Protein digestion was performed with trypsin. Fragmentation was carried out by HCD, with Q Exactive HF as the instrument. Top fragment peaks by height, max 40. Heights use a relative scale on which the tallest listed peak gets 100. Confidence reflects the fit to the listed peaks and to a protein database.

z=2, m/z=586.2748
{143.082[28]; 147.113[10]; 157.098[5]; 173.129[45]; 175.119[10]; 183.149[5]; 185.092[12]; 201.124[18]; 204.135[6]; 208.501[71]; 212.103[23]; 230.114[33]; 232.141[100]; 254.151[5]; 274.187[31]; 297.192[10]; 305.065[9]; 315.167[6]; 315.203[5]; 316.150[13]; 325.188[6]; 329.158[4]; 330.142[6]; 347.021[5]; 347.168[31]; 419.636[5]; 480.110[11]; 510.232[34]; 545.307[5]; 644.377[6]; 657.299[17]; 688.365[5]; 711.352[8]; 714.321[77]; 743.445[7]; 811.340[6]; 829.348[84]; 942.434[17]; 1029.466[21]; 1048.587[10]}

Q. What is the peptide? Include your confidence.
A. AASLDGFYN[Deamidated]GR (confidence 99%)

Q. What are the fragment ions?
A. 143.082 (b2), 173.129 (int. SL-28), 175.119 (y1), 201.124 (int. SL), 212.103 (b3-18), 230.114 (b3), 232.141 (y2), 316.150 (int. SLD), 325.188 (b4-18), 329.158 (y3-18), 330.142 (y3-17), 347.168 (y3), 510.232 (y4), 657.299 (y5), 714.321 (y6), 811.340 (y7-18), 829.348 (y7), 942.434 (y8), 1029.466 (y9)

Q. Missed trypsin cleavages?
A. The peptide contains none.

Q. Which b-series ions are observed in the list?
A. b2 and b3.

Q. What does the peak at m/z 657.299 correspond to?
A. The m/z 657.299 peak is y5, meaning the last 5 residues (FYNGR), charge 1+.

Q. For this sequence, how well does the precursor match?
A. Compared with the calculated m/z (586.2726), the error amounts to +3.8 ppm.